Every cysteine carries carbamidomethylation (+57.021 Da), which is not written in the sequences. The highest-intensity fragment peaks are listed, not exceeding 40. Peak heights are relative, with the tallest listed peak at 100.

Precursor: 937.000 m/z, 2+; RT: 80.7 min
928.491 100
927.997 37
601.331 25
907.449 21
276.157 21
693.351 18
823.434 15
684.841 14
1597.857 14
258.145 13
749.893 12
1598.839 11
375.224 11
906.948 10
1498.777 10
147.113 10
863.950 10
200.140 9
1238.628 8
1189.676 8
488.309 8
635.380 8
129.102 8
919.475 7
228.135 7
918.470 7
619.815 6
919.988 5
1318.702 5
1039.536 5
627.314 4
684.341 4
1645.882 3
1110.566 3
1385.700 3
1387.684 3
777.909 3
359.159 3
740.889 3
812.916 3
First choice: QVAQQEAQRAQFLVEK
ID confidence: 99%
Other contenders: none close
Modifications: none
Formula: C81H133N25O26
Source protein: Prohibitin-2 (Phb2, O35129)
Observed mass: 1871.985 Da
Order not fixed by the main ion series: Q1-V2, A3-Q5, A7-R9
Annotated peaks: y(1)-H2O at 129.102 | y(1) at 147.113 | a(2) at 200.140 | b(2) at 228.135 | y(2)-H2O at 258.145 | y(2) at 276.157 | y(3) at 375.224 | y(4) at 488.309 | b(11)++ at 619.815 | y(5) at 635.380 | b(6) at 684.341 | b(12)-NH3++ at 684.841 | b(12)++ at 693.351 | b(13)-H2O++ at 740.889 | b(13)++ at 749.893 | y(14)++ at 823.434 | b(15)++ at 863.950 | precursor-H2O++ at 927.997 | precursor-NH3++ at 928.491 | b(9) at 1039.536 | b(10) at 1110.566 | y(10) at 1189.676 | b(11) at 1238.628 | y(11) at 1318.702 | b(12) at 1385.700 | b(13) at 1498.777 | b(14) at 1597.857 | y(14) at 1645.882

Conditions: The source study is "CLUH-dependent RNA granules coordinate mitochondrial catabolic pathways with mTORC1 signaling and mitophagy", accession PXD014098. Sample species: Mus musculus. Recorded for this sample: material: primary hepatocytes; genotype: liver-specific Cluh knockout. The peptides result from digestion with trypsin. Fragmentation: HCD; instrument: Q Exactive.